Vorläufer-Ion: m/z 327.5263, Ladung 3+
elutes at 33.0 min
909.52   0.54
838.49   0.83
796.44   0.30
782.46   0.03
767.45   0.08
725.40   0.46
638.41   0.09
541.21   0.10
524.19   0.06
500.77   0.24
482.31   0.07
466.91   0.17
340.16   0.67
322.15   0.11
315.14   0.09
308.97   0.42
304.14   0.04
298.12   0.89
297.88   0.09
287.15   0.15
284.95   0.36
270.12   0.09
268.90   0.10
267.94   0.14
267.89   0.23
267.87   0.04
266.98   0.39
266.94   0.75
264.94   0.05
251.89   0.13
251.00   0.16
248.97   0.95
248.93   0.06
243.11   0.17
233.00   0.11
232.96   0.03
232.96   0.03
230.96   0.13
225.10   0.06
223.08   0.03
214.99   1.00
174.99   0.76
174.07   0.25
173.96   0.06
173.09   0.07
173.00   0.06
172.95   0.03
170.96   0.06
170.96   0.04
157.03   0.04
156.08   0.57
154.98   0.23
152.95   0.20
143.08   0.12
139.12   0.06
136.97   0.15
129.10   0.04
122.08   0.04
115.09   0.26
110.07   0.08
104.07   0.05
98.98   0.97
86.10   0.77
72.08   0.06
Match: AAAERPPRL
How sure: 0.98
Precursor mass error: +0.8 ppm
Share of listed intensity explained: 18%
Cleavages seen: 5 of 8
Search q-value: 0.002
Peak assignments: 482.31 y4 | 638.41 y5 +R | 767.45 y6 +E | 838.49 y7 +A | 909.52 y8 +A | 143.08 b2 +AA | 115.09 a2 | 86.10 imm(L/I)

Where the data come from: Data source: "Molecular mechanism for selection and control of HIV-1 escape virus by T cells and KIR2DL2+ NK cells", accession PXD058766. Organisms in this study: Homo sapiens and Human immunodeficiency virus 1. Conditions of this sample: strain: CD4.221-C*12:02; material: B lymphoblastoid cells; treatment: HIV-1 NL4-3 infection; genotype: virus wild type; time: 3 days post infection; extract: HLA class I peptides (W6/32 immunoprecipitation); fraction: odd fraction pool. The workflow contained no protease digestion step. Instrument of acquisition: Q Exactive HF.